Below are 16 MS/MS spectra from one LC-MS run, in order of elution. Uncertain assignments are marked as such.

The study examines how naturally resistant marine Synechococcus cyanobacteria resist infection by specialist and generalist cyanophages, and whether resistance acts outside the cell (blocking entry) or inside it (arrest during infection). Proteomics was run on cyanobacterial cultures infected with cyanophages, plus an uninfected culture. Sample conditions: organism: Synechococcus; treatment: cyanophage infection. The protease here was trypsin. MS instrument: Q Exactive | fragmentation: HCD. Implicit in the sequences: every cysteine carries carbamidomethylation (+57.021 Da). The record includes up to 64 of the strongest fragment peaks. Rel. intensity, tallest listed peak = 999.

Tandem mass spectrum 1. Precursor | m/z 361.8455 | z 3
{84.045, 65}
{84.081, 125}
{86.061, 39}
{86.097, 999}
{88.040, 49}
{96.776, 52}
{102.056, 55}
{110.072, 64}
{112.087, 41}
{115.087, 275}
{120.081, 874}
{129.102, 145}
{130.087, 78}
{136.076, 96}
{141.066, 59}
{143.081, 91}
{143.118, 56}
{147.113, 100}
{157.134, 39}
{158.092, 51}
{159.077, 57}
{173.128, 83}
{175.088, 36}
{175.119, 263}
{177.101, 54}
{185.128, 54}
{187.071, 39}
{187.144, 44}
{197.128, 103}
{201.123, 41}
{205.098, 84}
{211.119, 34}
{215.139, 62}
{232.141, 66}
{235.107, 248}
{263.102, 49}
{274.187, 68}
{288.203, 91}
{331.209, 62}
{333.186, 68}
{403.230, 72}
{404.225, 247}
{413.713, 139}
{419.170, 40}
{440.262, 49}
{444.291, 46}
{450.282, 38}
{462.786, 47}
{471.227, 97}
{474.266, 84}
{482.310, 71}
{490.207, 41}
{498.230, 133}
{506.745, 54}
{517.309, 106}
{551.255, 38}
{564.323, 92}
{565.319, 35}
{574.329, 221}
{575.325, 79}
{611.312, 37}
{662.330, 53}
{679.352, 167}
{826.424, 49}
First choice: AADFDNFRK
Match probability: 99%
Peak annotations: 84.08: Imm-K-NH3, 88.04: Imm-D, 112.09: Imm-R-NH3, 115.09: a2, 120.08: Imm-F, 129.10: y1-H2O, 130.09: y1-NH3, 143.08: b2, 147.11: y1, 413.71: y6++, 450.28: y3, 471.23: y7++, 498.23: y8-NH3++, 506.75: y8++, 564.32: y4, 662.33: y5-NH3, 679.35: y5, 826.42: y6

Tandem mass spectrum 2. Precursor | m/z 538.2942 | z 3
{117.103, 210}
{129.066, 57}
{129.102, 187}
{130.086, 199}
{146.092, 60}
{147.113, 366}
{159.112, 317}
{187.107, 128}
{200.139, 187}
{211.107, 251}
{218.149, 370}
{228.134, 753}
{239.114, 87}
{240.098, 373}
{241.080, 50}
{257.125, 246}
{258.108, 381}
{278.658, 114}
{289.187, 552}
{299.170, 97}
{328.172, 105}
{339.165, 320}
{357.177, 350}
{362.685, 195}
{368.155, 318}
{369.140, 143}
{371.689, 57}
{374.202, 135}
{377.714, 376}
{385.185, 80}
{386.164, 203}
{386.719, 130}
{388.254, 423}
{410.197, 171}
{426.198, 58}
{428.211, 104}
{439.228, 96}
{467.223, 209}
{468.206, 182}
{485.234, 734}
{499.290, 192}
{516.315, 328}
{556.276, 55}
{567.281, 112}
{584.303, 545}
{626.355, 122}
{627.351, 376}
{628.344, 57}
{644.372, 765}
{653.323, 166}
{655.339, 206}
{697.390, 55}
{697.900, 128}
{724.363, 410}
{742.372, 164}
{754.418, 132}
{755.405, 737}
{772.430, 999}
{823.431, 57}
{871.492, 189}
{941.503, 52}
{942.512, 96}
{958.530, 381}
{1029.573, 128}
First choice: no peptide assigned

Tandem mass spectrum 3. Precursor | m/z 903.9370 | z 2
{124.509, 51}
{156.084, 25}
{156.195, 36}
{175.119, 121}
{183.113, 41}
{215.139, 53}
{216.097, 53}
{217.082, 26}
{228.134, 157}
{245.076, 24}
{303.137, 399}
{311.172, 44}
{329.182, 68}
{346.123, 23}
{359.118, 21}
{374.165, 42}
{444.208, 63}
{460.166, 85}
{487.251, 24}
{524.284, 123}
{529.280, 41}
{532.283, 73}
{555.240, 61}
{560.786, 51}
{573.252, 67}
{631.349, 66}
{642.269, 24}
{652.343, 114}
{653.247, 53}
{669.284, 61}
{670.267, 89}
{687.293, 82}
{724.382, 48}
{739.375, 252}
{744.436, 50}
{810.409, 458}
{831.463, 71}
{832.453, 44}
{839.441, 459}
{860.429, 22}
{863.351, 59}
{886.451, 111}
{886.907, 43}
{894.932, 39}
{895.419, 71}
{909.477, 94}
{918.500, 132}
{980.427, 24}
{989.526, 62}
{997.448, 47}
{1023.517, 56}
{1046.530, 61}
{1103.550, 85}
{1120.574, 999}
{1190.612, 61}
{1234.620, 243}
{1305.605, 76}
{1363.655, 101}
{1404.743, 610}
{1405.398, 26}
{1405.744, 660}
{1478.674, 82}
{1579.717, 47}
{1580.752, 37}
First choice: unknown

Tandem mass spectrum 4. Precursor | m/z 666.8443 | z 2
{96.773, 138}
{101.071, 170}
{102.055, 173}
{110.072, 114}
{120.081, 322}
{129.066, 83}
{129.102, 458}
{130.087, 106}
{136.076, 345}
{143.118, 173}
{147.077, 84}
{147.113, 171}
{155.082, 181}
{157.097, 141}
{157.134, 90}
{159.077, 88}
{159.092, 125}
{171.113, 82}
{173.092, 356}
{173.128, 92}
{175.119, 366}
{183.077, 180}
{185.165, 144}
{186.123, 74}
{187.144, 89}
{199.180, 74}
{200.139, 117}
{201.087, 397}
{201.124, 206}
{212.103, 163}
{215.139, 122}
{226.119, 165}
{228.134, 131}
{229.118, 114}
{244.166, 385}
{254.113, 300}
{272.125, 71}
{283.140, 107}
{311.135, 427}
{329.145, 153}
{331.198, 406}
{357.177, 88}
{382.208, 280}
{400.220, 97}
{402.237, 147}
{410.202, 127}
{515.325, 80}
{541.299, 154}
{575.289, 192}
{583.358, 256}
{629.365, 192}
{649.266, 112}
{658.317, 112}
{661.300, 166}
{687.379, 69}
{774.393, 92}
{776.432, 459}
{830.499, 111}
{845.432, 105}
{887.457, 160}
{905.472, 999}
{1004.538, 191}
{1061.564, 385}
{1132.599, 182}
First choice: no peptide assigned

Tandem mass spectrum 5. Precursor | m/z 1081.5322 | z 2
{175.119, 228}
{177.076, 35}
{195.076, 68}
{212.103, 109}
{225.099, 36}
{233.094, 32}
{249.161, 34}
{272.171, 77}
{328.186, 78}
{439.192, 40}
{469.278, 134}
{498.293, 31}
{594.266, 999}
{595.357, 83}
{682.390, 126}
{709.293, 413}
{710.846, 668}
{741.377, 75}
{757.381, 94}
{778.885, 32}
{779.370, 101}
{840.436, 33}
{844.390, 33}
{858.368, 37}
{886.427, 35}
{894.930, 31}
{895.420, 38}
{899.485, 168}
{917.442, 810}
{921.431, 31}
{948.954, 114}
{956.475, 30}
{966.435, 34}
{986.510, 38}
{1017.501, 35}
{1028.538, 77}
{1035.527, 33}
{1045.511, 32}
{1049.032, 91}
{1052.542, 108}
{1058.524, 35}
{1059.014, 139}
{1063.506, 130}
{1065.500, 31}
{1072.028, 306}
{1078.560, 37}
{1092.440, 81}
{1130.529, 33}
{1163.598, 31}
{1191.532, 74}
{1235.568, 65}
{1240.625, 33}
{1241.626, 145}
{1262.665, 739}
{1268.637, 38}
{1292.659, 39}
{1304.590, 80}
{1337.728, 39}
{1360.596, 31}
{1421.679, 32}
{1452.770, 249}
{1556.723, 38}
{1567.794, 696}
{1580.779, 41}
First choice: LVDVAQDVIVREDDCGTTR at M+1
Match probability: 90%
Peak annotations: 175.12: y1, 328.19: b3, 498.29: b5, 594.27: y5, 709.29: y6, 710.85: y12++, 741.38: b7, 917.44: y16++, 966.44: y17-NH3++, 1072.03: parent-H2O++, 1092.44: y9-NH3, 1304.59: y11-NH3, 1452.77: b13, 1567.79: b14

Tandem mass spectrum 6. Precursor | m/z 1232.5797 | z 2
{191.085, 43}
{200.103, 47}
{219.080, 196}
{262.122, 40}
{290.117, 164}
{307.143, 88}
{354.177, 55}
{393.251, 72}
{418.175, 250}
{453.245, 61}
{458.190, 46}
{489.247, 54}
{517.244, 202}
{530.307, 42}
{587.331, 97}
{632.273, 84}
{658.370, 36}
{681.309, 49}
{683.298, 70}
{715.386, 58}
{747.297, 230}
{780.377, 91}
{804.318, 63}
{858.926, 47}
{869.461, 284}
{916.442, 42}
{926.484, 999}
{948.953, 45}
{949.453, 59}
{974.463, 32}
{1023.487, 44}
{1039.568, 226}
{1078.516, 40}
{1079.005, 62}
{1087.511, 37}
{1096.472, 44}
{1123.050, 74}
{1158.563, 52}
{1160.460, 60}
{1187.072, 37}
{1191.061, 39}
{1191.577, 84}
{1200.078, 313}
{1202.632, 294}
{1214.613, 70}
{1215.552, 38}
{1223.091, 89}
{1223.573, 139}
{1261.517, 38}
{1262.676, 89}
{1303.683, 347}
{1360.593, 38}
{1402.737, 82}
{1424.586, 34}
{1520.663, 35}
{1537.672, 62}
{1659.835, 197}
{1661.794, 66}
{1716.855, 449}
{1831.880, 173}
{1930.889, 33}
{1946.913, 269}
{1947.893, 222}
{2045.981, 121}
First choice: MAAQ(+0.98)VEDGPCVTYIGPGGAGHFVK at M+2
Match probability: 70%
Other candidates: MAAQVEDGPCVTYIGPGGAGHFVK at M+3 15%
Peak annotations under the best match: 393.25: y3, 530.31: y4, 587.33: y5, 658.37: y6, 715.39: y7, 858.93: y17++, 869.46: y9, 916.44: y18++, 926.48: y10, 1039.57: y11, 1202.63: y12, 1303.68: y13, 1402.74: y14, 1659.84: y16, 1716.86: y17, 1831.88: y18

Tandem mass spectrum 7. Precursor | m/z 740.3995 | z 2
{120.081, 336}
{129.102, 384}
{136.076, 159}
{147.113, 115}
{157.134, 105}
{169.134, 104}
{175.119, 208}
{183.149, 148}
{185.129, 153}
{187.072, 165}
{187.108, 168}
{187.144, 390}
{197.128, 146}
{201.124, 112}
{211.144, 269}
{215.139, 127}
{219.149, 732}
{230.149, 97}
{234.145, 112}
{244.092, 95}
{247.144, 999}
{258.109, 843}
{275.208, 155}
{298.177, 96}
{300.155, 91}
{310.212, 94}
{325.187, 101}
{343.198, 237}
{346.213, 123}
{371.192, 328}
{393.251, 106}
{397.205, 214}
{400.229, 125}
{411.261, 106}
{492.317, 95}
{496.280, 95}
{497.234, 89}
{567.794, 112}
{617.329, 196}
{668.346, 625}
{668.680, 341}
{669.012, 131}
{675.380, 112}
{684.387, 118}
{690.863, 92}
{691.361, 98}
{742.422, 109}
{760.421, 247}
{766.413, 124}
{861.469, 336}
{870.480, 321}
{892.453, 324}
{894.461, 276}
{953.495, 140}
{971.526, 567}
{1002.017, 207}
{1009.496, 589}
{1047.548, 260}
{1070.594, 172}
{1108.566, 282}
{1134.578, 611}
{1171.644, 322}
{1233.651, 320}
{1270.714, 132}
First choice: VFVSWTGEALDKK
Match probability: 99%
Peak annotations: 120.08: Imm-F, 129.10: y1-H2O, 147.11: y1, 219.15: a2, 247.14: b2, 258.11: GEA internal, 275.21: y2, 300.16: ALD internal, 343.20: y6-H2O++, 346.21: b3, 371.19: GEAL internal, 567.79: y10++, 617.33: y11++, 690.86: y12++, 691.36: y12++ isotope, 760.42: y7, 861.47: y8, 1047.55: y9, 1134.58: y10, 1233.65: y11

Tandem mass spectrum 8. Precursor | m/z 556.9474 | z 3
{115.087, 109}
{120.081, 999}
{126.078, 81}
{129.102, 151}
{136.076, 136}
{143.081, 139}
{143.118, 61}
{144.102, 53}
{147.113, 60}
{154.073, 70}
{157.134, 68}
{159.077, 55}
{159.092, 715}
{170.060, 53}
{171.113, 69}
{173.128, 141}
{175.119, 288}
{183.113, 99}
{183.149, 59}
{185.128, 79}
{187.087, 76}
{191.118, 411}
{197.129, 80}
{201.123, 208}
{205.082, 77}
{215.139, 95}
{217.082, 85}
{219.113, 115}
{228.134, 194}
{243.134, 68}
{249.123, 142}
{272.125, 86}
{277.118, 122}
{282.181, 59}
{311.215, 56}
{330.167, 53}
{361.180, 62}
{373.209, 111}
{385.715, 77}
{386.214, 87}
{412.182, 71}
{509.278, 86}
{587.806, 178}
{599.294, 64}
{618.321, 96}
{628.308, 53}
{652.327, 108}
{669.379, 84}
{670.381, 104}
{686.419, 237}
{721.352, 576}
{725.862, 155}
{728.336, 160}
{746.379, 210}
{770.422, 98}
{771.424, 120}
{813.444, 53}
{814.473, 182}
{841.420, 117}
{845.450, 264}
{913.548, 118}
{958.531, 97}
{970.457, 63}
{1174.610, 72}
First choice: no confident match

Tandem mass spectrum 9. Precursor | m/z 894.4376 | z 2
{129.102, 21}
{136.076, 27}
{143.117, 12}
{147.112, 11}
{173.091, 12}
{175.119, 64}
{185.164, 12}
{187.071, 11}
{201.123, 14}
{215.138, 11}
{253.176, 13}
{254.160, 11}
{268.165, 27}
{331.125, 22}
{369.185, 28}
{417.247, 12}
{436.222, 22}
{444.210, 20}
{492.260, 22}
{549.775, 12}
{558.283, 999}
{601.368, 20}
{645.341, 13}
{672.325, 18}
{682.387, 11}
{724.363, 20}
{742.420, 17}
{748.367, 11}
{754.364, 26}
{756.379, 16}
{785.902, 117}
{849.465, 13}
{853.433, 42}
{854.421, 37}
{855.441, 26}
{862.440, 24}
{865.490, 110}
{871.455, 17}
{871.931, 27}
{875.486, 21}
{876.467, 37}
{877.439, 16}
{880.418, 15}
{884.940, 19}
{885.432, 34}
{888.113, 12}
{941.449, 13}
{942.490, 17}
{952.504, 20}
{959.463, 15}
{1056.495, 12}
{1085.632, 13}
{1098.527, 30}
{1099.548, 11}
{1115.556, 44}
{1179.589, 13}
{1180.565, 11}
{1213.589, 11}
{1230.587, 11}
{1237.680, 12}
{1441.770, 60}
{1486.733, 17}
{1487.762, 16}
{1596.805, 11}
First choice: TDNLLDPFPEEANRR at M+1
Match probability: 99%
Peak annotations: 175.12: y1, 331.13: b3, 436.22: y7++, 444.21: b4, 549.78: y9-NH3++, 558.28: y9++, 645.34: y5, 672.33: b6, 756.38: y6-H2O, 785.90: y13++, 853.43: y7-H2O, 884.94: parent-H2O++, 885.43: parent-NH3++, 1098.53: y9-NH3, 1115.56: y9, 1230.59: y10

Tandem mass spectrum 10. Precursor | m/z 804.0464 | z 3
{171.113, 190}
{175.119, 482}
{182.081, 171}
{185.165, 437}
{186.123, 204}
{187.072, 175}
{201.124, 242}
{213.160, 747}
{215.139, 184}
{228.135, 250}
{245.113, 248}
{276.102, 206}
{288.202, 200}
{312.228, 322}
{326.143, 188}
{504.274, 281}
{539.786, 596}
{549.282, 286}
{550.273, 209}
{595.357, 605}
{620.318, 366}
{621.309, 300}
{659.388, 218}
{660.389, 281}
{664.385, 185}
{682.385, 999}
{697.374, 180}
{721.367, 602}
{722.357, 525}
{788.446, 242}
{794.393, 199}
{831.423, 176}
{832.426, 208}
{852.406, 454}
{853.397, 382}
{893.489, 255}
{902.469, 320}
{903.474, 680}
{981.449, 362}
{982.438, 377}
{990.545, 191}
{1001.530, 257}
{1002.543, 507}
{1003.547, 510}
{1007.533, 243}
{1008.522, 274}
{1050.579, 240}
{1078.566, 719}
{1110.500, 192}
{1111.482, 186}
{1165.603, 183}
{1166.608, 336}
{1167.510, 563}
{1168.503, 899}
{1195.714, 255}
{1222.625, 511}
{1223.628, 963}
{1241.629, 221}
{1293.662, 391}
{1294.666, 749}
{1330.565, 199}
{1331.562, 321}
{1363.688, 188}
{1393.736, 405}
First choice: not identified

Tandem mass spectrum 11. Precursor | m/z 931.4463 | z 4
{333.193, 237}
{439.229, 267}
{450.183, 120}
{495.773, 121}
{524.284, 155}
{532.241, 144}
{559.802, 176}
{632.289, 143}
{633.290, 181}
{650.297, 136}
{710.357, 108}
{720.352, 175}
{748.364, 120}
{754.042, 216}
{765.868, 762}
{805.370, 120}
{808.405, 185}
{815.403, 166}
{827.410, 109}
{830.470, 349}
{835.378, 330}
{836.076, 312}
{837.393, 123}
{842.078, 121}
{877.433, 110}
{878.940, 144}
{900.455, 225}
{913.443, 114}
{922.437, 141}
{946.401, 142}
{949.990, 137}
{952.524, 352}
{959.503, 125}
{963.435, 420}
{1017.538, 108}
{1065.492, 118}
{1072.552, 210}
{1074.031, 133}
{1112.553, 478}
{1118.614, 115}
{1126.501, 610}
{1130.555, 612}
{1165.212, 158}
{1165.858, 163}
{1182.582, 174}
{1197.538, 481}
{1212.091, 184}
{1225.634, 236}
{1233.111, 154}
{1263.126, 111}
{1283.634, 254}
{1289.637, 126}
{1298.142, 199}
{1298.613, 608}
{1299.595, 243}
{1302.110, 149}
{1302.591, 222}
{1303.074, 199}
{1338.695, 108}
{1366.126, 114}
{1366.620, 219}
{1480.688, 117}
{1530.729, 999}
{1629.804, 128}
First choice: KVAGATPHDLGAPNERPFDATNYTAYQDCNLWK at M+2
Match probability: 85%
Other candidates: KVAGATPHDLGAPN(+0.98)ERPFDATNYTAYQDCNLWK at M+1 5%
Peak annotations under the best match: 333.19: y2, 439.23: b9++, 495.77: b10++, 524.28: b11++, 532.24: PFDAT internal, 559.80: b12++, 720.35: y5, 754.04: b22+++, 808.41: b23+++, 835.38: y6, 842.08: b24+++, 946.40: y7-NH3, 963.44: y7, 1126.50: y8, 1130.56: b22++, 1165.21: y31+++, 1197.54: y9, 1212.09: b23++, 1289.64: b25-NH3++, 1298.14: b25++, 1366.13: y23++, 1366.62: y23++ isotope

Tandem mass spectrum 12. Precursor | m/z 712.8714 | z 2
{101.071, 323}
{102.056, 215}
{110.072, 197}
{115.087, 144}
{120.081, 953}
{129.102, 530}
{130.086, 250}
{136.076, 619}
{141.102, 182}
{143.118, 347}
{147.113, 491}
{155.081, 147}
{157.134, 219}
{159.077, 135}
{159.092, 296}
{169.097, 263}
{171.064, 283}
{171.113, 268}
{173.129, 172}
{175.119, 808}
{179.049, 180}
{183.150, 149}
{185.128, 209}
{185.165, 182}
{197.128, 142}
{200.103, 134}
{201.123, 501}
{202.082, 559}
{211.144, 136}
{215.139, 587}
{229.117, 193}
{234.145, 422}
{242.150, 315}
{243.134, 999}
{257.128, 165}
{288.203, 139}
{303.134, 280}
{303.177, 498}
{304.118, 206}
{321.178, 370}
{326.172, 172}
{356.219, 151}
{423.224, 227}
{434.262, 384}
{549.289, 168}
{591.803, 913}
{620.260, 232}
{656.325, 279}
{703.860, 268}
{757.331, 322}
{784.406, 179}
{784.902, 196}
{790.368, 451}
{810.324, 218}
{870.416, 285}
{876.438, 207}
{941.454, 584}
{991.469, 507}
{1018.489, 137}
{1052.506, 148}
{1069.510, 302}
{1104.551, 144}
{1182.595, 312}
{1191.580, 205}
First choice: LEIQALADDVTSK + a sodium ion in place of a proton (+21.982 Da) (site open)
Match probability: 90%
Peak annotations: 101.07: Imm-Q, 102.06: Imm-E, 129.10: y1-H2O, 130.09: y1-NH3, 147.11: y1, 215.14: a2, 234.15: y2, 243.13: b2, 356.22: b3, 434.26: y4, 549.29: y5, 591.80: y11++, 656.33: y12++, 703.86: parent-H2O++, 757.33: y7, 870.42: y8, 876.44: b8, 941.45: y9, 991.47: b9, 1069.51: y10, 1182.60: y11, 1191.58: b11

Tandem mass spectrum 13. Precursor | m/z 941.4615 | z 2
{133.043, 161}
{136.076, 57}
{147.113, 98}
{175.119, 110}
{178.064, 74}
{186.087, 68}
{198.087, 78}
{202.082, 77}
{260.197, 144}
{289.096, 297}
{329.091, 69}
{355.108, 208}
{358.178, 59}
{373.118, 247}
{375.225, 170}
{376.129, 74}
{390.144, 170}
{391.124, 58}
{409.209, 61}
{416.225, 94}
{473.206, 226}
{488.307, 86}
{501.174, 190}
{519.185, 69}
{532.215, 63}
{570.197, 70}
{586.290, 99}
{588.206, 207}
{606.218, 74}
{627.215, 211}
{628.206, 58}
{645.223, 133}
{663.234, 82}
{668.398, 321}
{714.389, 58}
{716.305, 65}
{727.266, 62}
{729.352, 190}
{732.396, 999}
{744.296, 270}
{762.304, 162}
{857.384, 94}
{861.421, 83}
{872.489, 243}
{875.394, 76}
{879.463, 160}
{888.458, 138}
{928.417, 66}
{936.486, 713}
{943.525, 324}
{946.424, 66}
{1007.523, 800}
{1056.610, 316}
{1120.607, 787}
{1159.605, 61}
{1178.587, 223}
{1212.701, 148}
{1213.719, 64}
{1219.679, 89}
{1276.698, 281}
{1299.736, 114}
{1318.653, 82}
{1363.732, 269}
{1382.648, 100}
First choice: no confident match

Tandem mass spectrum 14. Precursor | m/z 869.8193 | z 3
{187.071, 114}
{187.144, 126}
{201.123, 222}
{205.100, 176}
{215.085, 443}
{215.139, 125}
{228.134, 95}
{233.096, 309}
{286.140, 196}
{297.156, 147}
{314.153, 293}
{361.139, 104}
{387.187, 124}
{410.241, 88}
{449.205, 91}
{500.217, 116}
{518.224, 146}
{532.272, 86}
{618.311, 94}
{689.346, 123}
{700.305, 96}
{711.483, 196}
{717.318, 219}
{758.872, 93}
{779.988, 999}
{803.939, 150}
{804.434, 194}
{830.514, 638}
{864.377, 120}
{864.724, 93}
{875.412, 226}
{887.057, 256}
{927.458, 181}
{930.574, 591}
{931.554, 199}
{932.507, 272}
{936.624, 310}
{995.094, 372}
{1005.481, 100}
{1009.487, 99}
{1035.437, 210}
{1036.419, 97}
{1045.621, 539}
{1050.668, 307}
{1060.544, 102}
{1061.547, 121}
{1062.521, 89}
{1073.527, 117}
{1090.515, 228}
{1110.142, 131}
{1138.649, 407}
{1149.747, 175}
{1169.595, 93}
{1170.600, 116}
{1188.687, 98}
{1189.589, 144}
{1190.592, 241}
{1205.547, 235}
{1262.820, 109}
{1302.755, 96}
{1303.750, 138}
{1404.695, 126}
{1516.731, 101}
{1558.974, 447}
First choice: unidentified

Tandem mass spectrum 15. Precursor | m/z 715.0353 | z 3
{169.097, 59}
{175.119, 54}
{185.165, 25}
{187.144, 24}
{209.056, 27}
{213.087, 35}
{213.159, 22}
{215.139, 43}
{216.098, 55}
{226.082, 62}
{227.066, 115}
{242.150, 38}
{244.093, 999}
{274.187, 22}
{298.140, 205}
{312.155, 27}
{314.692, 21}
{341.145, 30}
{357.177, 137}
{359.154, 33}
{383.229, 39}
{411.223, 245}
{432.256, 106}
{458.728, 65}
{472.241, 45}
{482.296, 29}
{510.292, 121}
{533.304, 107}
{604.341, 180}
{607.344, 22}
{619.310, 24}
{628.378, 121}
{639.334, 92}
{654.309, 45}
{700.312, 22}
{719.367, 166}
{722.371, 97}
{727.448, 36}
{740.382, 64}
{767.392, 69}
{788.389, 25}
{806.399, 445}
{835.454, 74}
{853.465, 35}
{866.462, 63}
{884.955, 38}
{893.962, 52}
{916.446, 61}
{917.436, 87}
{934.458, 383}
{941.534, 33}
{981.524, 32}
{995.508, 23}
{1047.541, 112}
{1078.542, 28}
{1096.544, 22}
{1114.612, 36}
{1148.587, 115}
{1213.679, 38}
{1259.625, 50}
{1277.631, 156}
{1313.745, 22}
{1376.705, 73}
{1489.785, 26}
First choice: no reliable match

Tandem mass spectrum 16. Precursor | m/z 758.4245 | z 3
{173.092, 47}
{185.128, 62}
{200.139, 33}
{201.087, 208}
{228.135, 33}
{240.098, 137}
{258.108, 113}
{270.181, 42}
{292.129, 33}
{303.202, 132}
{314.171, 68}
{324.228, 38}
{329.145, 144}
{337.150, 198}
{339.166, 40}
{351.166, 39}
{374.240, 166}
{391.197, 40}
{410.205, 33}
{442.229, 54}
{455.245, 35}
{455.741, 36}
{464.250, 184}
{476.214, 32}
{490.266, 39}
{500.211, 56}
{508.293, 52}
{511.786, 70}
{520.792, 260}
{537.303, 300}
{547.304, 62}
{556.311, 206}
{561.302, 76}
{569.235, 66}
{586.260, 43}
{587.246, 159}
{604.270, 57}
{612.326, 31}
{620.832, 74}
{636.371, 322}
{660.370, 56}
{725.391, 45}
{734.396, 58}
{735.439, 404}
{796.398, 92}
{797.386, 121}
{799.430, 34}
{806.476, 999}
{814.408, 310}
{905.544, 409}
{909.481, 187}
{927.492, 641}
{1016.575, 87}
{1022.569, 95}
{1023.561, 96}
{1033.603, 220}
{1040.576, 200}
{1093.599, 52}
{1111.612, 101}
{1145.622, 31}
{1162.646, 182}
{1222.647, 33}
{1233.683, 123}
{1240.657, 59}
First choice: QP(+15.99)QFSPLILAEQVAVVYAGVK
Match probability: 40%
Other candidates: other 60%
Peak annotations: 173.09: AE-CO internal, 185.13: LA internal, 200.14: QV-CO internal, 201.09: AE internal, 228.14: QV internal, 240.10: EQ-H2O internal, 258.11: EQ internal, 270.18: VAV internal, 292.13: YAG internal, 303.20: y3, 314.17: LAE internal, 324.23: PLI internal, 329.15: AEQ internal, 374.24: y4, 391.20: VYAG internal, 442.23: LAEQ internal, 476.21: P(+15.99)QFS internal, 500.21: b4-NH3, 537.30: y5, 586.26: b5-H2O, 587.25: b5-NH3, 604.27: b5, 636.37: y6, 735.44: y7, 796.40: b7-H2O, 797.39: b7-NH3, 806.48: y8, 814.41: b7, 905.54: y9, 909.48: b8-H2O, 927.49: b8, 1016.58: y19++, 1022.57: b9-H2O, 1033.60: y10, 1040.58: b9, 1093.60: b10-H2O, 1111.61: b10, 1145.62: y11-NH3, 1162.65: y11, 1222.65: b11-H2O, 1233.68: y12, 1240.66: b11